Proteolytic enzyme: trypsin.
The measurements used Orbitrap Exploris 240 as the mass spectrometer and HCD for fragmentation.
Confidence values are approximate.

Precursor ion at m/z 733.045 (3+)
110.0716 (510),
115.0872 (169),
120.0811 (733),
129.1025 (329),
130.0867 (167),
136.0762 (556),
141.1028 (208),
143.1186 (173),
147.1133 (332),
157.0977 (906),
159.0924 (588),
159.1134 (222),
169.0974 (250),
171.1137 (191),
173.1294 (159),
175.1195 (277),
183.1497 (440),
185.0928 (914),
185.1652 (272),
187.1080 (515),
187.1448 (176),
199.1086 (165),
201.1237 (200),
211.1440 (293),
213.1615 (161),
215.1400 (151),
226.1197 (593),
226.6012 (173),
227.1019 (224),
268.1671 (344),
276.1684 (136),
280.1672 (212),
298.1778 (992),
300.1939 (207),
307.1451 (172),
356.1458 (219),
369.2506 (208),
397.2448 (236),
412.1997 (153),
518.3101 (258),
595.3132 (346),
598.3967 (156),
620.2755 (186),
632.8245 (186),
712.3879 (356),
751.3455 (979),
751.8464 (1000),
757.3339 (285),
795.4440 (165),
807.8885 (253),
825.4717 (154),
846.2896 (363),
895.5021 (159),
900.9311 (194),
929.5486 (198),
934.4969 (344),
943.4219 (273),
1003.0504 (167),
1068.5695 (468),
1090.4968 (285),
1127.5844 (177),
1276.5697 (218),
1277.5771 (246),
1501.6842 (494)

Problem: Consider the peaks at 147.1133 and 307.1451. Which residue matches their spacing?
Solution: The gap amounts to 160.0318; the matching residue is cysteine (C) with carbamidomethylation at residue mass 160.0306.

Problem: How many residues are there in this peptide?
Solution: The peptide has 18 residues.

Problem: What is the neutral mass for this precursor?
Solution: Computed: 2196.113 Da. Method: (m/z − 1.00728) × 3.

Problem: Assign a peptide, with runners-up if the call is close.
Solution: {"SPLVSVLPQWFWHQNAC[+57.0215]K": "99%"}

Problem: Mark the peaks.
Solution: y1 (147.1133), y2 (307.1451), y5 (620.2755), y6 (757.3339), y7 (943.4219), y8 (1090.4968), y9 (1276.5697), y11 (1501.6842), y11^2 (751.3455), y12^2 (807.8885), y14^2 (900.9311), b2 (185.0928), b3 (298.1778), b4 (397.2448), y1-H2O (129.1025), y1-NH3 (130.0867), b3-H2O (280.1672), a2 (157.0977), a4 (369.2506), int VS-CO (159.1134), int VS-H2O (169.0974), int PL-CO (183.1497), int LV-CO (185.1652), int VS (187.1080), int PL (211.1440), int LV (213.1615), int PQ (226.1197), int LVS (300.1939), int PQW (412.1997), H immonium (110.0716), F immonium (120.0811), W immonium (159.0924), y11^2 13C (751.8464), y9 13C (1277.5771)

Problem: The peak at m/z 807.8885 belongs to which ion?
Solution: The signal at m/z 807.8885 is annotated y12^2: the last 12 residues (LPQWFWHQNACK), charge 2+.

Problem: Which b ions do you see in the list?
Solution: b2, b3 and b4.